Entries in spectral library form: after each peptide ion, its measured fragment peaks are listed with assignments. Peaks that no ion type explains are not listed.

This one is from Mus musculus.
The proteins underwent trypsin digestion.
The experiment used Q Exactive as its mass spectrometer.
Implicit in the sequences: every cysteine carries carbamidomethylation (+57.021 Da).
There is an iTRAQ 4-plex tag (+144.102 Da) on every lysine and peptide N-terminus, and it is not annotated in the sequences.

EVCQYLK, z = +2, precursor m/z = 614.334
101.071 2 Imm-Q
133.043 7 Imm-C(cam)
136.076 10 Imm-Y
145.108 40 intact tag
246.157 36 a1
260.107 4 int(VC)
274.152 71 b1
289.096 18 int(CQ)
291.215 100 y1
292.129 3 int(QY)
345.225 9 a2
373.220 27 b2
388.164 8 int(VCQ)
404.299 54 y2
452.160 11 int(CQY)
505.258 11 a3
533.252 20 b3
551.228 3 int(VCQY)
567.363 45 y3
605.337 8 prec-H2O^2+
605.827 9 prec-NH3^2+
633.315 8 a4
661.310 36 b4
677.413 6 y4-H2O
678.395 20 y4-NH3
695.422 14 y4
796.381 13 a5
806.364 3 b5-H2O
824.372 21 b5
838.426 6 y5-NH3
855.452 43 y5
937.453 6 b6
954.520 32 y6
P(correct): 99%

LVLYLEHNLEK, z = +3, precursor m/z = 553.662
102.055 10 Imm-E
110.071 99 Imm-H
136.076 26 Imm-Y
145.109 26 intact tag
185.165 11 int(VL-CO)
213.160 17 int(VL)
230.198 8 a1
243.134 4 int(LE)
249.098 8 int(EH-H2O)
249.160 10 int(LY-CO)
252.109 16 int(HN)
258.193 22 b1
267.109 9 int(EH)
277.155 11 int(LY)
291.215 81 y1
329.266 5 a2
357.262 39 b2
376.223 5 int(VLY)
384.212 11 y5-NH3^2+
392.726 34 y5^2+
402.248 21 y2-H2O
420.258 48 y2
442.352 12 a3
448.240 5 y6-H2O^2+
470.346 100 b3
494.236 6 int(LEHN)
506.802 24 b7^2+
513.789 6 y7^2+
533.342 55 y3
547.988 16 prec-NH3^3+
563.823 18 b8^2+
595.322 9 y8^2+
605.415 24 a4
630.353 30 y4-NH3
633.410 80 b4
647.385 77 y4
651.863 7 y9^2+
701.398 5 y10^2+
746.495 30 b5
767.418 6 y5-NH3
784.448 25 y5
875.537 37 b6
895.477 6 y6-H2O
896.465 5 y6-NH3
913.488 14 y6
1026.572 6 y7
1189.636 4 y8
P(correct): 99%

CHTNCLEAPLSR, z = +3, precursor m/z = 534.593
110.071 13 Imm-H
133.043 26 Imm-C(cam)
145.108 41 intact tag
158.092 15 y1-NH3
173.128 9 int(LS-CO)
175.119 58 y1
183.149 13 int(PL-CO)
201.123 5 int(LS)
211.144 8 int(PL)
216.098 6 int(TN)
221.603 8 b2^2+
236.647 22 y4^2+
245.124 14 y2-NH3
262.151 12 y2
263.122 14 b3-H2O^2+
272.126 13 b3^2+
298.175 6 int(PLS)
305.140 15 b1
320.143 28 b4-H2O^2+
329.148 52 b4^2+
358.208 5 y3-NH3
375.235 17 y3
400.159 6 b5-H2O^2+
400.651 5 b5-NH3^2+
409.164 57 b5^2+
414.204 7 a2
442.199 28 b2
454.277 5 y4-H2O
455.261 25 y4-NH3
472.288 87 y4
525.239 9 b3-H2O
525.317 6 y5-H2O
526.298 7 y5-NH3
543.247 6 b3
543.325 87 y5
639.277 14 b4-H2O
654.357 26 y6-H2O
657.290 30 b4
672.368 100 y6
785.452 26 y7
789.329 6 a5
817.321 13 b5
945.483 12 y8
P(correct): 99%

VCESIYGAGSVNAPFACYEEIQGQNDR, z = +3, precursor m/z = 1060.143
120.081 9 Imm-F
133.043 11 Imm-C(cam)
136.076 45 Imm-Y
145.109 100 intact tag
175.119 41 y1
186.087 16 int(GAG)
216.183 7 a1
244.177 12 b1
316.165 22 int(APF)
404.208 9 b2
453.143 9 int(CYE)
476.195 8 int(PFAC)
505.257 8 a3
533.251 41 b3
589.268 39 y5
602.271 55 b4-H2O
620.283 87 b4
700.303 12 y6-NH3
715.356 64 b5-H2O
717.324 24 y6
733.367 63 b5
768.302 8 int(PFACYE)
830.410 26 y7
868.439 9 a6
896.431 34 b6
953.452 36 b7
959.451 16 y8
1024.490 18 b8
1081.511 8 b9
1088.495 17 y9
1150.532 11 b10-H2O
1251.552 16 y10
1411.588 13 y11
1482.629 7 y12
1483.642 8 y12 iso1
1726.740 13 y14
P(correct): 99%

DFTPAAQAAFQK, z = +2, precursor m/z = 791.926
120.081 9 Imm-F
141.102 7 int(PA-CO)
145.109 17 intact tag
169.097 12 int(PA)
200.102 8 int(AQ)
240.134 18 int(PAA)
260.136 100 b1
271.140 13 int(AAQ)
276.134 3 int(FQ)
291.214 54 y1
342.177 7 int(AAQA)
368.192 21 int(PAAQ)
379.210 20 a2
401.263 14 y2-H2O
402.246 33 y2-NH3
407.204 38 b2
418.208 4 int(QAAF)
419.273 28 y2
439.229 14 int(PAAQA)
480.257 16 a3
490.241 56 b3-H2O
508.252 30 b3
510.266 12 int(PAAQAA)
566.342 49 y3
587.294 3 b4-H2O
620.352 4 y4-NH3
637.379 39 y4
648.347 3 a5
676.342 17 b5
691.391 3 y5-NH3
708.416 34 y5
747.380 11 b6
819.450 11 y6-NH3
836.474 10 y6
875.441 5 b7
907.511 16 y7
946.476 4 b8
978.549 9 y8
1058.578 5 y9-NH3
1075.601 40 y9
P(correct): 99%